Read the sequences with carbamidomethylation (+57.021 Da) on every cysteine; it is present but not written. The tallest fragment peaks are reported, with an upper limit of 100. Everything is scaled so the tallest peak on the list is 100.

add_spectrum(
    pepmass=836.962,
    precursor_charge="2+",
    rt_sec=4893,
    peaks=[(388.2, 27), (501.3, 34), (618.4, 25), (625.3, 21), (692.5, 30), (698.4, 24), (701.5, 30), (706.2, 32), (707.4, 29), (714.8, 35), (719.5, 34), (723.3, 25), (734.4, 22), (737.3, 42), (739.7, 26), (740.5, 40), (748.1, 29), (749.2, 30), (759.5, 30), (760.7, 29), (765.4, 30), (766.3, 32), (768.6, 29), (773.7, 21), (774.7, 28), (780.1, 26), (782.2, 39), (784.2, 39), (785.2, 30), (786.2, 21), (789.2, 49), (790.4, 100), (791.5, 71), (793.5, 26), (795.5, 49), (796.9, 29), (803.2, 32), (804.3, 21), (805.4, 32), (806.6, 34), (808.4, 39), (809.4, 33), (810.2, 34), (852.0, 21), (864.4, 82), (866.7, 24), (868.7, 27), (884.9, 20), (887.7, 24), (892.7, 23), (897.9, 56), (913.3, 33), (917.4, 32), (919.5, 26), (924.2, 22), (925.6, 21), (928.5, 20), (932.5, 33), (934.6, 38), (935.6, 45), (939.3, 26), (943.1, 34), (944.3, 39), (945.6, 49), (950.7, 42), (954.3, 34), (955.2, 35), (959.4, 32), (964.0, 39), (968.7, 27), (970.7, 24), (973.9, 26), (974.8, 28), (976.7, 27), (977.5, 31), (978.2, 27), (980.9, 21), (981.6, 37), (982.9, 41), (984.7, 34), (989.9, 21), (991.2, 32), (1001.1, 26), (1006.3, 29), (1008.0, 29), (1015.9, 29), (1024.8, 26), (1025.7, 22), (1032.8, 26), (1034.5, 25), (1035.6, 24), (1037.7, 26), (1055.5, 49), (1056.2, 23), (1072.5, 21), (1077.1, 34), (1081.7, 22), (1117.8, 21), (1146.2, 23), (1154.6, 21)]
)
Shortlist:
1) [Formyl]-LYTLVTYVPVTTFK 35%
2) LYT[Formyl]LVTYVPVTTFK 5%
Same sequence; the site is what is uncertain.
Fragment ions, assuming the first:
b(3)-H2O	388.2
b(4)-H2O	501.3
b(5)	618.4
y(6)	692.5
b(6)-H2O	701.5
b(6)	719.5
y(7)	791.5
b(8)	981.6
y(9)	1055.5
y(10)	1154.6

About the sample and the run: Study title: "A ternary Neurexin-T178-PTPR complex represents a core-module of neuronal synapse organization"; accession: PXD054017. The study covers Mus musculus and Rattus norvegicus. Conditions of this sample: material: brain membrane fraction; treatment: affinity purification with anti-GBRG2; method: Orbitrap Elite, CID top10. Proteolysis was carried out with trypsin. Low-resolution MS/MS; allow 0.5 m/z on fragment masses.